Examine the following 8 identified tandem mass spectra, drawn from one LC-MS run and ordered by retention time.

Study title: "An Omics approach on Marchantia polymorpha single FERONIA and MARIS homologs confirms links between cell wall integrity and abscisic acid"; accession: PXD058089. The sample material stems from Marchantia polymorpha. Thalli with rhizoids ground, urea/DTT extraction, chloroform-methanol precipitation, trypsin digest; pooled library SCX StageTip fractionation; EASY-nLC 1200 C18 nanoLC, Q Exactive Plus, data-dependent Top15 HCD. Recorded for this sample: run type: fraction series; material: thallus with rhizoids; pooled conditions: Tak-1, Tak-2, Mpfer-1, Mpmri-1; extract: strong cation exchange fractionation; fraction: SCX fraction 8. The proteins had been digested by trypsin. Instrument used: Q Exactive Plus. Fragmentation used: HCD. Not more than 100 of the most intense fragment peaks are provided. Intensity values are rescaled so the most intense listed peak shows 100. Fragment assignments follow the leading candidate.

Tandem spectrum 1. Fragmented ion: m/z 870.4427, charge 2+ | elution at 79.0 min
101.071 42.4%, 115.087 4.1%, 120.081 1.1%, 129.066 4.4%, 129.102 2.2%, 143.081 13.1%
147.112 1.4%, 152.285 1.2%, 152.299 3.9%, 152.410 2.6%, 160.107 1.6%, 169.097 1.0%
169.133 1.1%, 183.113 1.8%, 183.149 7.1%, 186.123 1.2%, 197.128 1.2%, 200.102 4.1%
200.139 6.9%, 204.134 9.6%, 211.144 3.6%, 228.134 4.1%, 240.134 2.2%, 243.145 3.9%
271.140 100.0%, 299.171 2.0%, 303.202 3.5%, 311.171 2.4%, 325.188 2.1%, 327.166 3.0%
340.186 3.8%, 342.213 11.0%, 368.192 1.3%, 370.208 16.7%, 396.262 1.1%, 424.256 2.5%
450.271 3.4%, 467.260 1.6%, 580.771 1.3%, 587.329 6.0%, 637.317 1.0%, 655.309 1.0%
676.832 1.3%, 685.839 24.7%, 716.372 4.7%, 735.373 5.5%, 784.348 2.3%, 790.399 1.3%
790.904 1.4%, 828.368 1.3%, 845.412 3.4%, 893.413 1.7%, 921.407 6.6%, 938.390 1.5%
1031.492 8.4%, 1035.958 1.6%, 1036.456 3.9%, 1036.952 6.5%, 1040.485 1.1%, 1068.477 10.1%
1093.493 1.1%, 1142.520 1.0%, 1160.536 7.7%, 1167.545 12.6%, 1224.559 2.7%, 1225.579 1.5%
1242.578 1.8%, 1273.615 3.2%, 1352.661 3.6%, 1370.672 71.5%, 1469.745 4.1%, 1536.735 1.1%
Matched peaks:
mz,ion
147.112,y1 +K
204.134,y2 +G
303.202,y3 +V
450.271,y4 +F
587.329,y5 +H
716.372,y6 +E
845.412,y7 +E
1031.492,y8 +W
1160.536,y9 +E
580.771,y9++
1273.615,y10 +I
637.317,y10++
1370.672,y11 +P
685.839,y11++
1469.745,y12 +V
735.373,y12++
143.081,b2 +AA
271.140,b3 +Q
370.208,b4 +V
467.260,b5 +P
1536.735,b13
129.102,y1-H2O
186.123,y2-H2O
1142.520,y9-H2O
1352.661,y11-H2O
676.832,y11-H2O++
790.399,y13-H2O++
115.087,a2
243.145,a3
342.213,a4
169.133,VP-CO internal
183.149,PI-CO internal
197.128,VP internal
200.102,AQ internal
200.139,QV-CO internal
211.144,PI internal
228.134,QV internal
299.171,AQV internal
325.188,QVP internal
340.186,PIE internal
655.309,PIEWE internal
784.348,PIEWEE internal
101.071,immonium Q
120.081,immonium F
790.904,y13-H2O++ 13C
Peptide call: AAQVPIEWEEHFVGK (99%)

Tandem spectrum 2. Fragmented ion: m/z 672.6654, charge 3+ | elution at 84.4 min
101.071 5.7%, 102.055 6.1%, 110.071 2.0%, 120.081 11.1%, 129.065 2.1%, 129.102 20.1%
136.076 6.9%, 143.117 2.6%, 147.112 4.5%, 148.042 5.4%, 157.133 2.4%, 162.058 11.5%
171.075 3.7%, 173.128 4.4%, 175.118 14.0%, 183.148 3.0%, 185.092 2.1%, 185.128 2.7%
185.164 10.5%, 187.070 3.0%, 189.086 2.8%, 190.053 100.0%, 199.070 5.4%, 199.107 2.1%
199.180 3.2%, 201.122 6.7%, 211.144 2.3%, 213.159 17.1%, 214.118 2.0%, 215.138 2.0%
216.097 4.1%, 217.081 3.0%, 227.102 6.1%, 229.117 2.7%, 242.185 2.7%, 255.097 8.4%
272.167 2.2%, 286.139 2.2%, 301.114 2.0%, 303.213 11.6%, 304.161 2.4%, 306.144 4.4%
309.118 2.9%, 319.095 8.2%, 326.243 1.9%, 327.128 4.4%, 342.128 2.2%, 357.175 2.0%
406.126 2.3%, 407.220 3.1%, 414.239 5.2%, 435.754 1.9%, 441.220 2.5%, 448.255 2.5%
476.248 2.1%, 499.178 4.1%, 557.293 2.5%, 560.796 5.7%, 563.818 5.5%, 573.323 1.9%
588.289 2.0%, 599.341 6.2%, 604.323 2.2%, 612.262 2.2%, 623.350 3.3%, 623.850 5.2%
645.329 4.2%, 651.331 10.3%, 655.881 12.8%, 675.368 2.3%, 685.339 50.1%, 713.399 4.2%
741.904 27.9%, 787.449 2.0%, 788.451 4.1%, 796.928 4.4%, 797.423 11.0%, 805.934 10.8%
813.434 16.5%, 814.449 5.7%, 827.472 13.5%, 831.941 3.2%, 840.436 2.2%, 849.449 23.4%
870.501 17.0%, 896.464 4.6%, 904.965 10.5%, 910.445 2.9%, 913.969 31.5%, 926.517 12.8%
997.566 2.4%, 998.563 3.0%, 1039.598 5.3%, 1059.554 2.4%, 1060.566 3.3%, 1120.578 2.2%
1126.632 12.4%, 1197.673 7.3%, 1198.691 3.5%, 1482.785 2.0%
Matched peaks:
mz,ion
175.118,y1 +R
304.161,y2 +E
441.220,y3 +H
588.289,y4 +F
685.339,y5 +P
813.434,y6 +K
407.220,y6++
926.517,y7 +L
1039.598,y8 +L
1126.632,y9 +S
563.818,y9++
1197.673,y10 +A
599.341,y10++
655.881,y11++ +L
713.399,y12++ +D
741.904,y13++ +G
805.934,y14++ +Q
849.449,y15++ +S
913.969,y16++ +E
190.053,b1 +[Acetyl]-M[Oxidation]
319.095,b2 +E
406.126,b3 +S
796.928,y14-H2O++
797.423,y14-NH3++
840.436,y15-H2O++
904.965,y16-H2O++
255.097,b2-CH4SO
342.128,b3-CH4SO
162.058,a1
651.331,p-CH4SO+++
157.133,LA-CO internal
173.128,SL-CO internal
185.128,LA internal
189.086,ES-CO internal
199.070,ES-H2O internal
201.122,SL internal
216.097,SQ internal
217.081,ES internal
229.117,DL internal
242.185,LK internal
286.139,GDL internal
301.114,QGD internal
357.175,GDLA internal
101.071,immonium Q
102.055,immonium E
110.071,immonium H
120.081,immonium F
Peptide call: [Acetyl]-M[Oxidation]ESQGDLASLLKPFHER (99%)

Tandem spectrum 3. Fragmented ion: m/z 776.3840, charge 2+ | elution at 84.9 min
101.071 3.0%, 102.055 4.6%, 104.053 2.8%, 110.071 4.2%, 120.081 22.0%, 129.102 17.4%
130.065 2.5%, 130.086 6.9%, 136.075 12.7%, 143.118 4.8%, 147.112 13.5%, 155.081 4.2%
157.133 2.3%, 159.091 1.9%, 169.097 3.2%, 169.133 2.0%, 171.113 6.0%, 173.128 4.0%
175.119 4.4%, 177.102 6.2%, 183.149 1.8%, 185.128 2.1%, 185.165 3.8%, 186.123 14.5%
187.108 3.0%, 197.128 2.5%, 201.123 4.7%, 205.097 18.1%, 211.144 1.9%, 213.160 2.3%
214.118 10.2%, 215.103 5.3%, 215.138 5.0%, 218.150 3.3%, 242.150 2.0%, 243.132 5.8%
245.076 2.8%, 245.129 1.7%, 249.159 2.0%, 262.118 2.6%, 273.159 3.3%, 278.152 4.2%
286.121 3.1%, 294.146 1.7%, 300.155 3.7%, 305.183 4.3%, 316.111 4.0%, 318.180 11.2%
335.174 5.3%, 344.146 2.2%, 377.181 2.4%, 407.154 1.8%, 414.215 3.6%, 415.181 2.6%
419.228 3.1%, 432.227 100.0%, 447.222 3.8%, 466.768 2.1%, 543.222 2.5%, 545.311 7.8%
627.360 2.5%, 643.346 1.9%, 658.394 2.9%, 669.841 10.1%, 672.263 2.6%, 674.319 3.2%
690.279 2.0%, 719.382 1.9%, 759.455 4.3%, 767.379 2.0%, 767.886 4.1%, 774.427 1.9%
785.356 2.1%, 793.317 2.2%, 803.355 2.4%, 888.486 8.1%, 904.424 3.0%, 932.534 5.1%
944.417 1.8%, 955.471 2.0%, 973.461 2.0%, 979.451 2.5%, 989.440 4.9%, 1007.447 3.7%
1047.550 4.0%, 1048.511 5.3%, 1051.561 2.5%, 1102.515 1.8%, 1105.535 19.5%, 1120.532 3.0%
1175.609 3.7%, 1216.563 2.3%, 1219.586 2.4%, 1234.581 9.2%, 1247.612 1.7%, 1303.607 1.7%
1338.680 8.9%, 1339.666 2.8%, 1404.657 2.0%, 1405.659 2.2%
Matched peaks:
mz,ion
147.112,y1 +K
278.152,y2 +M
335.174,y3 +G
432.227,y4 +P
545.311,y5 +I
658.394,y6 +L
888.486,y8 +ET
1048.511,y9 +C[Carbamidomethyl]
1105.535,y10 +G
1234.581,y11 +E
205.097,b2 +FG
318.180,b3 +L
447.222,b4 +E
793.317,b7 +GC[Carbamidomethyl]E
1007.447,b9 +TL
1120.532,b10 +I
129.102,y1-H2O
130.086,y1-NH3
414.215,y4-H2O
1216.563,y11-H2O
989.440,b9-H2O
1102.515,b10-H2O
177.102,a2
419.228,a4
979.451,a9
767.379,p-H2O++
143.118,GL-CO internal
155.081,PG internal
171.113,GL internal
183.149,IP-CO internal
197.128,TL-H2O internal
211.144,IP internal
215.138,TL internal
243.132,LE internal
286.121,PGM internal
300.155,GLE internal
102.055,immonium E
104.053,immonium M
120.081,immonium F
Peptide call: FGLEGC[Carbamidomethyl]ETLIPGMK (99%)

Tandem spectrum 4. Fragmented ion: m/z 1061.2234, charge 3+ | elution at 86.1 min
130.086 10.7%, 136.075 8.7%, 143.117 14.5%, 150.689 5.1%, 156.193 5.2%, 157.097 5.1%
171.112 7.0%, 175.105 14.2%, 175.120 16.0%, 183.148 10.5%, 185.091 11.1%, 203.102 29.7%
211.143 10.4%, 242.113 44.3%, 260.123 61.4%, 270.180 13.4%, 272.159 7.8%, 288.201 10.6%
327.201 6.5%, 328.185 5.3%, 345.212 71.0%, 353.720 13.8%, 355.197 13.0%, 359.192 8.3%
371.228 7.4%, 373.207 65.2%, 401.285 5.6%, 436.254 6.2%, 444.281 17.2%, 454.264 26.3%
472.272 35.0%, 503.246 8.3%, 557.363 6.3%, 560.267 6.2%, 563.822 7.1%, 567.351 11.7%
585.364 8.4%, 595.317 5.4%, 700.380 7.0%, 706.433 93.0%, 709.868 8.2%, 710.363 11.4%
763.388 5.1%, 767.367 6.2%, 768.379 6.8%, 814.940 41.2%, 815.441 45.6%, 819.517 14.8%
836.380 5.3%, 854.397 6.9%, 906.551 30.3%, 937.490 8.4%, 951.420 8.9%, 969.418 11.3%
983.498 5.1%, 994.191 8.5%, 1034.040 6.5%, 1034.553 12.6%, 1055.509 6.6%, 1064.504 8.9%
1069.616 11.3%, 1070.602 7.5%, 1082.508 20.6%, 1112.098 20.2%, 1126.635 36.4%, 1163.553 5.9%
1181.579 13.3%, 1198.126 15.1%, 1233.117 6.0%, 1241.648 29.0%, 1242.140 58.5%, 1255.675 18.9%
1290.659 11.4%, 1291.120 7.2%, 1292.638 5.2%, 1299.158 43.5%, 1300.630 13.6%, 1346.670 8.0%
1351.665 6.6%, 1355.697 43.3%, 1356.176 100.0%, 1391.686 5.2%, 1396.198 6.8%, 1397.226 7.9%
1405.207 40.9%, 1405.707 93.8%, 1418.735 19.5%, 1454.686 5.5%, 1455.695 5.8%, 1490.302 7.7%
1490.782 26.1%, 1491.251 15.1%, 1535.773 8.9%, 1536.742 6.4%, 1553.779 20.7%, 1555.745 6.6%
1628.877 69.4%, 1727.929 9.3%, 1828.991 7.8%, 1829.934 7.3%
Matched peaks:
mz,ion
175.120,y1 +R
288.201,y2 +L
401.285,y3 +I
706.433,y6 +PHA
353.720,y6++
819.517,y7 +L
906.551,y8 +S
1069.616,y9 +Y
1126.635,y10 +G
563.822,y10++
1255.675,y11 +E
1418.735,y12 +Y
709.868,y12++
1628.877,y14 +PI
814.940,y14++
1727.929,y15 +V
1828.991,y16 +T
1034.040,y18++ +TH
1112.098,y20++ +GV
1198.126,y22++ +GD
1241.648,y23++ +S
1299.158,y24++ +D
1405.207,y26++ +VL
203.102,b2 +TT
260.123,b3 +G
373.207,b4 +I
472.272,b5 +V
585.364,b6 +L
700.380,b7 +D
1454.686,b15
1553.779,b16 +V
345.212,y6-NH3++
1233.117,y23-NH3++
1396.198,y26-H2O++
185.091,b2-H2O
242.113,b3-H2O
355.197,b4-H2O
454.264,b5-H2O
567.351,b6-H2O
1535.773,b16-H2O
768.379,b16-H2O++
1346.670,b26-H2O++
175.105,a2
444.281,a5
557.363,a6
143.117,GI-CO internal
157.097,GV internal
171.112,GI internal
183.148,PI-CO internal
211.143,PI internal
270.180,GIV internal
272.159,TGI internal
328.185,VLD internal
371.228,TGIV internal
503.246,PIYE internal
560.267,PIYEG internal
136.075,immonium Y
710.363,y12++ 13C
815.441,y14++ 13C
1242.140,y23++ 13C
1405.707,y26++ 13C
1455.695,b15 13C
Peptide call: TTGIVLDSGDGVTHTVPIYEGYSLPHAILR (99%)

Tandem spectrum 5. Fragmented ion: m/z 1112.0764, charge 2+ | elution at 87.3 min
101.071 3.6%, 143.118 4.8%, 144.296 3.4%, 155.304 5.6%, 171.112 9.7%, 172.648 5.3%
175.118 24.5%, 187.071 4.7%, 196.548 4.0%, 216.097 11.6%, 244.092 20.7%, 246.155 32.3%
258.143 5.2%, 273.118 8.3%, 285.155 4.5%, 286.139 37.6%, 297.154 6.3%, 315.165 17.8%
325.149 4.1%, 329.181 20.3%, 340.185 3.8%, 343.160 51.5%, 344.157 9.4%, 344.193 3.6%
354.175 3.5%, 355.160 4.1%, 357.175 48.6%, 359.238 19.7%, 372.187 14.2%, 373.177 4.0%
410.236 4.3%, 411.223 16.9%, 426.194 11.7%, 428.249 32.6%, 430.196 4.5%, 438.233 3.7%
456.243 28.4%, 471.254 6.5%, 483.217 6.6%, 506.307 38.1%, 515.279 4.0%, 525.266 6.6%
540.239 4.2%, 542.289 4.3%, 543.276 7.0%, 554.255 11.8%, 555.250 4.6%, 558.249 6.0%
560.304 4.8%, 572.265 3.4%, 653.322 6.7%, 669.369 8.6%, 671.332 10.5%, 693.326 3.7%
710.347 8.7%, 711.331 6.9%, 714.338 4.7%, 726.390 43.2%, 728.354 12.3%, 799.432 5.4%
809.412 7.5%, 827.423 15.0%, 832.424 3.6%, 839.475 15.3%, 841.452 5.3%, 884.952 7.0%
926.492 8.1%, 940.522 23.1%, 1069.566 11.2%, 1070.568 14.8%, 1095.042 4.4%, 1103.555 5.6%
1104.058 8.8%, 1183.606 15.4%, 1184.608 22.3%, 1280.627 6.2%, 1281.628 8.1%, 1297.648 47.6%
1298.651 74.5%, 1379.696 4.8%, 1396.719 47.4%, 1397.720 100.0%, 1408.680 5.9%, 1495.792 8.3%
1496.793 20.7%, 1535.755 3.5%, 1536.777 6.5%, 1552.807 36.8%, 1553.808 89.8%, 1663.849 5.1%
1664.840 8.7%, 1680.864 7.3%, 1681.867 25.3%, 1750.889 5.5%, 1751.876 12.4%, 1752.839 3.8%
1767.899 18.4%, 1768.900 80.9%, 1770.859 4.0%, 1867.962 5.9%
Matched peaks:
mz,ion
175.118,y1 +R
246.155,y2 +A
359.238,y3 +I
506.307,y4 +F
669.369,y5 +Y
726.390,y6 +G
839.475,y7 +L
940.522,y8 +T
1069.566,y9 +E
1183.606,y10 +N
1297.648,y11 +N
1396.719,y12 +V
1495.792,y13 +V
1552.807,y14 +G
1680.864,y15 +Q
1767.899,y16 +S
171.112,b2 +IG
286.139,b3 +D
357.175,b4 +A
456.243,b5 +V
543.276,b6 +S
671.332,b7 +Q
728.354,b8 +G
827.423,b9 +V
926.492,b10 +V
1280.627,y11-NH3
1379.696,y12-NH3
1663.849,y15-NH3
832.424,y15-NH3++
438.233,b5-H2O
525.266,b6-H2O
653.322,b7-H2O
710.347,b8-H2O
711.331,b8-NH3
809.412,b9-H2O
143.118,a2
258.143,a3
329.181,a4
428.249,a5
515.279,a6
799.432,a9
1103.555,p-NH3++
187.071,DA internal
216.097,SQ internal
244.092,NE internal
273.118,SQG internal
285.155,QGV internal
297.154,VSQ-H2O internal
315.165,VSQ internal
343.160,GDAV internal
372.187,VSQG internal
101.071,immonium Q
1070.568,y9 13C
1104.058,p-NH3++ 13C
1184.608,y10 13C
1281.628,y11-NH3 13C
1298.651,y11 13C
1664.840,y15-NH3 13C
Peptide call: IGDAVSQGVVNNETLGYFIAR (99%)

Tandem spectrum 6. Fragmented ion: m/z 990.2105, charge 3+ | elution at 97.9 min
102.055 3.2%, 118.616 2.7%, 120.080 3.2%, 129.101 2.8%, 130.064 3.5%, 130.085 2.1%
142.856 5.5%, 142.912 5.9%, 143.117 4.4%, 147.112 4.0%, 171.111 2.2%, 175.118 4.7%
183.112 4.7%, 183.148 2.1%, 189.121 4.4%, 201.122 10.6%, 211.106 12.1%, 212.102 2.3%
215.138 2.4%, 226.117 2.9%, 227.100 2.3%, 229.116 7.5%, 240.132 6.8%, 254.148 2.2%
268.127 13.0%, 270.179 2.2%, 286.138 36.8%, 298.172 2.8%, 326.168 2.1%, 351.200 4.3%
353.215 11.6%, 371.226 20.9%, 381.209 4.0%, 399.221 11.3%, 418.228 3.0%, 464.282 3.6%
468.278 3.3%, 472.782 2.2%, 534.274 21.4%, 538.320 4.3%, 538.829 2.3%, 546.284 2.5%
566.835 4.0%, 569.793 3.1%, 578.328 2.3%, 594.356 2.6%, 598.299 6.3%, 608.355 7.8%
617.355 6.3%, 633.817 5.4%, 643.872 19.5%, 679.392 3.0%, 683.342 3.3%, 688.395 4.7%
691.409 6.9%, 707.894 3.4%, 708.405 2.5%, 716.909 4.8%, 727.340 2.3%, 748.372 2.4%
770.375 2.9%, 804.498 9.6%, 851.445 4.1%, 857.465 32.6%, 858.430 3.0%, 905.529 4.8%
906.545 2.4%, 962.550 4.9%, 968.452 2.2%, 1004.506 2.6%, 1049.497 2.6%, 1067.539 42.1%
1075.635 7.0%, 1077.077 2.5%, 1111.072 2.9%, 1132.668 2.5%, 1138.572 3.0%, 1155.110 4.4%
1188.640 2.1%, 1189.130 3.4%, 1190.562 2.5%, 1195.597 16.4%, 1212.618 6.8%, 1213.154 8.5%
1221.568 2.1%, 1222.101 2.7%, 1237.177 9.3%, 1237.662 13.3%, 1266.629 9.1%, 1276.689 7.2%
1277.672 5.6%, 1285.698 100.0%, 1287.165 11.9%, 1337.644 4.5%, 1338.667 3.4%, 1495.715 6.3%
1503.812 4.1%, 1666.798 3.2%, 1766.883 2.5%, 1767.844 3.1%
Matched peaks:
mz,ion
147.112,y1 +K
418.228,y4 +GVD
546.284,y5 +Q
683.342,y6 +H
770.375,y7 +S
1067.539,y10 +PLS
534.274,y10++
1138.572,y11 +A
569.793,y11++
1195.597,y12 +G
598.299,y12++
1266.629,y13 +A
633.817,y13++
748.372,y16++ +GTA
1766.883,y19 +TGL
1188.640,y25++
1237.177,y26++ +P
1285.698,y27++ +P
229.116,b2 +EV
286.138,b3 +G
399.221,b4 +L
129.101,y1-H2O
130.085,y1-NH3
1276.689,y27-H2O++
211.106,b2-H2O
268.127,b3-H2O
381.209,b4-H2O
102.055,a1
201.122,a2
371.226,a4
143.117,GL-CO internal
171.111,GL internal
215.138,IT internal
226.117,GAP internal
254.148,PGV internal
270.179,VGL internal
298.172,PLS internal
351.200,PPGV internal
464.282,PPGVL internal
578.328,PPGVLN internal
594.356,PGVLNI internal
Peptide call: EVGLPPGVLNIITGLGTAAGAPLSSHQGVDK (99%)

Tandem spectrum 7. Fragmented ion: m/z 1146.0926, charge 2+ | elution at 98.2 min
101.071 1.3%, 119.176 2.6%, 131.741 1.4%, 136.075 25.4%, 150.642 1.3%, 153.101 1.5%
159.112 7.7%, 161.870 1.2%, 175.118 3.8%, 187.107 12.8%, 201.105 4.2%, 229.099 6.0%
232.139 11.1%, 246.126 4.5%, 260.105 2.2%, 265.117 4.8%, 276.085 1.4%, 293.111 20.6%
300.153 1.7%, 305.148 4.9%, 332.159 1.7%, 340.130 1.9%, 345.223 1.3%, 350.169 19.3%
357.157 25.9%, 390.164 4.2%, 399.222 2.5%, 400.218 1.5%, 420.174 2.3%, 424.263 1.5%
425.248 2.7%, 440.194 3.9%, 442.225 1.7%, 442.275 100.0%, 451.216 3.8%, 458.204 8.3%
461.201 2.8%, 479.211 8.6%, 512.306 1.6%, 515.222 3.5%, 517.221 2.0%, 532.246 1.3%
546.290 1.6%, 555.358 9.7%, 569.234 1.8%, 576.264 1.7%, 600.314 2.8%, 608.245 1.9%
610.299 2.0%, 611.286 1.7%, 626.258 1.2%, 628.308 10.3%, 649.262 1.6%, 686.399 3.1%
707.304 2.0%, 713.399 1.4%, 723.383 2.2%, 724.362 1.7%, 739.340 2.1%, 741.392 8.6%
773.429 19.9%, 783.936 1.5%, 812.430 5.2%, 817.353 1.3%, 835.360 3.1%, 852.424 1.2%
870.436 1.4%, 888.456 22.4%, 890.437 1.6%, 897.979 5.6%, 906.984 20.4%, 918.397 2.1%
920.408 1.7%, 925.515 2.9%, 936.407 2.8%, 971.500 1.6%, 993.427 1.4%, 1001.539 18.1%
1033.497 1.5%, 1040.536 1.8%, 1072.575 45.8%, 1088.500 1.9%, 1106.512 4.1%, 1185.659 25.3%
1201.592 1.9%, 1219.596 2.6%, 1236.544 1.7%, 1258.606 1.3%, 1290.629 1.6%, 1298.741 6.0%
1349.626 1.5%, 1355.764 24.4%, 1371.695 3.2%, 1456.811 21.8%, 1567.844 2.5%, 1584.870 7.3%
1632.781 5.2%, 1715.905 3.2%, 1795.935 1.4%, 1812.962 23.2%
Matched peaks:
mz,ion
175.118,y1 +R
232.139,y2 +G
345.223,y3 +I
442.275,y4 +P
555.358,y5 +I
686.399,y6 +M
773.429,y7 +S
888.456,y8 +D
1001.539,y9 +I
1072.575,y10 +A
1185.659,y11 +I
1298.741,y12 +L
1355.764,y13 +G
1456.811,y14 +T
1584.870,y15 +Q
1715.905,y16 +M
1812.962,y17 +P
906.984,y17++
971.500,y18++ +E
187.107,b2 +SV
350.169,b3 +Y
479.211,b4 +E
576.264,b5 +P
707.304,b6 +M
835.360,b7 +Q
936.407,b8 +T
993.427,b9 +G
1106.512,b10 +L
1219.596,b11 +I
1290.629,b12 +A
424.263,y4-H2O
425.248,y4-NH3
1567.844,y15-NH3
783.936,y15-H2O++
1795.935,y17-NH3
897.979,y17-H2O++
332.159,b3-H2O
461.201,b4-H2O
817.353,b7-H2O
918.397,b8-H2O
1088.500,b10-H2O
1201.592,b11-H2O
159.112,a2
451.216,a4
201.105,PM-CO internal
229.099,PM internal
260.105,MQ internal
265.117,YE-CO internal
293.111,YE internal
300.153,AID internal
357.157,PMQ internal
390.164,YEP internal
400.218,QTGL internal
458.204,PMQT internal
515.222,PMQTG internal
628.308,PMQTGL internal
101.071,immonium Q
136.075,immonium Y
Peptide call: SVYEPMQTGLIAIDSMIPIGR (99%)

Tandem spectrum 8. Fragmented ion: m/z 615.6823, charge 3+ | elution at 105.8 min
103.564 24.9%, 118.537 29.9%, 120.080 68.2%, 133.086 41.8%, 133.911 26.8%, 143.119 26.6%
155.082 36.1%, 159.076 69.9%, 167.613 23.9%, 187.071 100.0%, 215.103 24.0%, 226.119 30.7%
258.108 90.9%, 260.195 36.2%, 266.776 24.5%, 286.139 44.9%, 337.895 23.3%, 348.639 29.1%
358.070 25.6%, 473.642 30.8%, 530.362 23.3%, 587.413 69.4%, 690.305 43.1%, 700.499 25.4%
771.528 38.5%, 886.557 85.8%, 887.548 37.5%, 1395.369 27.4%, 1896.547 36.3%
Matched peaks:
mz,ion
260.195,y2 +LK
587.413,y5 +ITL
700.499,y6 +L
771.528,y7 +A
886.557,y8 +D
187.071,b2 +DA
258.108,b3 +A
690.305,b7
159.076,a2
215.103,VD internal
286.139,AVD internal
120.080,immonium F
Peptide call: DAAFAVDVAVDALITLLK (90%)